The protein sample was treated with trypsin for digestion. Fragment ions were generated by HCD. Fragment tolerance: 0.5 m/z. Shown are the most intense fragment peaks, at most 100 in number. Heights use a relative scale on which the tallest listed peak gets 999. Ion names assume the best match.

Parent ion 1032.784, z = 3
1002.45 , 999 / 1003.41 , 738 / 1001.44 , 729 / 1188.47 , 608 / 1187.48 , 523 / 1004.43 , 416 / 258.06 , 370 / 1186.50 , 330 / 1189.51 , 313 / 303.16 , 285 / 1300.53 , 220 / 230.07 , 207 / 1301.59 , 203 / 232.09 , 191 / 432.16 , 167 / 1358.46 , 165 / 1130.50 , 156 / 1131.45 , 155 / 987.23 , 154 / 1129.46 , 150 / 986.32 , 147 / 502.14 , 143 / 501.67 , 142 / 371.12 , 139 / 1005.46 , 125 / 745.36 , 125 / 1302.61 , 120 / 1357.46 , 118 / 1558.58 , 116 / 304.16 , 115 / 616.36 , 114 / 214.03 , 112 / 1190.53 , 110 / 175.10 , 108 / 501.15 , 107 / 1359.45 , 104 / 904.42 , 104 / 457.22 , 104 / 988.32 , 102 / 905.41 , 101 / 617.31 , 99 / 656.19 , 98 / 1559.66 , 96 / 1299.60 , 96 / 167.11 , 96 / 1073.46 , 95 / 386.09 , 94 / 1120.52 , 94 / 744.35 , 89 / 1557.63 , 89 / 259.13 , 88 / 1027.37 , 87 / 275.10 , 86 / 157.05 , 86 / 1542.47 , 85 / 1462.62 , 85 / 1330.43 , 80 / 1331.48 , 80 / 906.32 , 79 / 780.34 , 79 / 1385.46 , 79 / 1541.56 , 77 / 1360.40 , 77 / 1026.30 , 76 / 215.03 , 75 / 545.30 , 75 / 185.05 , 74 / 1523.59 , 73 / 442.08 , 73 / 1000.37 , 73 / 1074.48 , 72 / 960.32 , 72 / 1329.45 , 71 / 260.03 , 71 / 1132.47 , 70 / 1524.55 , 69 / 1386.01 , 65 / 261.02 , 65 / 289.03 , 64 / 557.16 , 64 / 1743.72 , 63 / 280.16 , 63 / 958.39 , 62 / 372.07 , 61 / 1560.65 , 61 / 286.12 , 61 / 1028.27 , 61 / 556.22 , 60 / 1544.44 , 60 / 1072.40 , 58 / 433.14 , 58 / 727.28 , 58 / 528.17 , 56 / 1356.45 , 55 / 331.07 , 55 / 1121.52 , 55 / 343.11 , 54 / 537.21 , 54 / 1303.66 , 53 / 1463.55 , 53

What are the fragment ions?
b2-H2O or y1-H2O	157.05
y1	175.10
b3-H2O or y2-H2O	214.03
y2 or b3	232.09
y3-NH3	286.12
y3	303.16
b4	331.07
y4	432.16
y4 M+1	433.14
y9++	501.15
y5	545.30
y6	616.36
y7	744.35
y8	904.42
a10	958.39
b10	986.32
y9	1001.44
y10	1072.40
y11	1129.46
y12	1186.50
y13	1299.60
b13	1356.45

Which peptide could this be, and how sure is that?
SSGVGEC[+57.0215]GDHPC[+57.0215]LPSPC[+57.0215]LGGAPC[+57.0215]QALEAGR, 0.98

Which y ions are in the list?
y1, y3, y4, y5, y6, y7, y8, y9, y10, y11, y12 and y13.